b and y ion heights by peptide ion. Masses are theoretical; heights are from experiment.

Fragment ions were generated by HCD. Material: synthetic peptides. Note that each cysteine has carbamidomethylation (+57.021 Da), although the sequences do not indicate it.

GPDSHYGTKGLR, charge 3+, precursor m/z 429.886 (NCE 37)
<peaks>
155.081 , 19.0 = b(2)
175.119 , 30.0 = y(1)
237.163 , 3.0 = y(4)++
270.108 , 6.0 = b(3)
287.687 , 2.0 = y(5)++
288.203 , 4.0 = y(2)
316.198 , 5.0 = y(6)++
329.135 , 2.0 = b(6)++
345.224 , 43.0 = y(3)
397.730 , 8.0 = y(7)++
466.259 , 32.0 = y(8)++
473.319 , 22.0 = y(4)
494.199 , 2.0 = b(5)
509.775 , 14.0 = y(9)++
567.289 , 23.0 = y(10)++
574.367 , 14.0 = y(5)
631.389 , 100.0 = y(6)
794.452 , 92.0 = y(7)
931.511 , 4.0 = y(8)
</peaks>

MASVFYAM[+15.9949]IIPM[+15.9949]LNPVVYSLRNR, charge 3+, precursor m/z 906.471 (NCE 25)
<peaks>
203.085 , 8.0 = b(2)
290.117 , 9.0 = b(3)
389.185 , 9.0 = b(4)
404.725 , 2.0 = y(6)++
454.259 , 1.0 = y(7)++
536.254 , 7.0 = b(5)
552.320 , 3.0 = y(9)++
609.341 , 3.0 = y(10)++
665.883 , 2.0 = y(11)++
699.317 , 5.0 = b(6)
770.354 , 4.0 = b(7)
787.927 , 100.0 = y(13)++
844.469 , 51.0 = y(14)++
901.011 , 30.0 = y(15)++
917.390 , 5.0 = b(8)
974.529 , 41.0 = y(16)++
1010.048 , 64.0 = y(17)++
1030.474 , 8.0 = b(9)
1091.579 , 69.0 = y(18)++
1143.558 , 5.0 = b(10)
1165.113 , 56.0 = y(19)++
1214.648 , 4.0 = y(20)++
1215.125 , 5.0 = b(21)++
1258.164 , 9.0 = y(21)++
1293.682 , 3.0 = y(22)++
</peaks>

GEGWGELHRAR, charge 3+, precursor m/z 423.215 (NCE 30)
<peaks>
175.119 , 9.0 = y(1)
187.071 , 15.0 = b(2)
246.156 , 2.0 = y(2)
270.162 , 2.0 = y(4)++
326.704 , 9.0 = y(5)++
391.225 , 4.0 = y(6)++
419.736 , 57.0 = y(7)++
512.775 , 17.0 = y(8)++
539.316 , 2.0 = y(4)
541.286 , 100.0 = y(9)++
</peaks>

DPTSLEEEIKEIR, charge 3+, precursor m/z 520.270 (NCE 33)
<peaks>
175.119 , 11.0 = y(1)
213.087 , 27.0 = b(2)
273.174 , 5.0 = y(4)++
288.203 , 43.0 = y(2)
314.135 , 15.0 = b(3)
329.716 , 13.0 = y(5)++
394.237 , 5.0 = y(6)++
401.167 , 2.0 = b(4)
417.246 , 27.0 = y(3)
458.759 , 24.0 = y(7)++
523.280 , 52.0 = y(8)++
545.341 , 38.0 = y(4)
579.822 , 61.0 = y(9)++
623.338 , 100.0 = y(10)++
658.425 , 25.0 = y(5)
673.862 , 75.0 = y(11)++
722.388 , 4.0 = y(12)++
772.336 , 1.0 = b(7)
787.467 , 23.0 = y(6)
916.510 , 31.0 = y(7)
1045.552 , 30.0 = y(8)
1158.636 , 6.0 = y(9)
1245.668 , 2.0 = y(10)
</peaks>

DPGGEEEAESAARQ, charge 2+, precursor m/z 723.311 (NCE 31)
<peaks>
147.076 , 12.0 = y(1)
213.087 , 63.0 = b(2)
270.108 , 42.0 = b(3)
303.178 , 19.0 = y(2)
327.130 , 50.0 = b(4)
374.215 , 24.0 = y(3)
445.252 , 26.0 = y(4)
456.173 , 69.0 = b(5)
532.284 , 83.0 = y(5)
585.215 , 38.0 = b(6)
650.276 , 10.0 = b(13)++
661.326 , 65.0 = y(6)
665.797 , 92.0 = y(13)++
714.258 , 35.0 = b(7)
732.363 , 100.0 = y(7)
785.295 , 13.0 = b(8)
861.406 , 97.0 = y(8)
914.337 , 12.0 = b(9)
990.449 , 96.0 = y(9)
1119.491 , 54.0 = y(10)
1176.513 , 66.0 = y(11)
1233.534 , 88.0 = y(12)
</peaks>

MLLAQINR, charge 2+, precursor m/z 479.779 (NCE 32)
<peaks>
175.119 , 7.0 = y(1)
245.132 , 44.0 = b(2)
265.656 , 1.0 = y(4)++
289.162 , 5.0 = y(2)
357.716 , 2.0 = y(6)++
358.216 , 8.0 = b(3)
402.246 , 11.0 = y(3)
429.253 , 1.0 = b(4)
530.305 , 26.0 = y(4)
601.342 , 71.0 = y(5)
714.426 , 100.0 = y(6)
827.510 , 17.0 = y(7)
</peaks>

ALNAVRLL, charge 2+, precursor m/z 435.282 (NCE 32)
<peaks>
132.102 , 2.0 = y(1)
185.128 , 14.0 = b(2)
245.186 , 1.0 = y(2)
299.171 , 6.0 = b(3)
370.208 , 1.0 = b(4)
401.287 , 10.0 = y(3)
500.355 , 21.0 = y(4)
571.393 , 28.0 = y(5)
625.378 , 1.0 = b(6)
685.436 , 100.0 = y(6)
798.520 , 2.0 = y(7)
</peaks>

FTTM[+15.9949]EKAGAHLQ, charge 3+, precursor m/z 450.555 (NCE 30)
<peaks>
147.076 , 69.0 = y(1)
249.123 , 27.0 = b(2)
260.160 , 46.0 = y(2)
362.709 , 2.0 = y(7)++
397.219 , 12.0 = y(3)
413.194 , 2.0 = b(7)++
468.257 , 5.0 = y(4)
500.748 , 30.0 = y(9)++
525.278 , 21.0 = y(5)
545.753 , 4.0 = b(10)++
551.271 , 100.0 = y(10)++
596.315 , 34.0 = y(6)
601.795 , 94.0 = y(11)++
602.295 , 60.0 = b(11)++
724.410 , 17.0 = y(7)
853.453 , 19.0 = y(8)
953.440 , 3.0 = b(9)
1000.488 , 6.0 = y(9)
</peaks>

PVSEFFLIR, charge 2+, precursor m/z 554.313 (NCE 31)
<peaks>
175.119 , 6.0 = y(1)
197.128 , 23.0 = b(2)
284.160 , 7.0 = b(3)
288.203 , 2.0 = y(2)
401.287 , 3.0 = y(3)
413.203 , 5.0 = b(4)
548.355 , 8.0 = y(4)
695.424 , 25.0 = y(5)
824.466 , 12.0 = y(6)
911.499 , 100.0 = y(7)
1010.567 , 29.0 = y(8)
</peaks>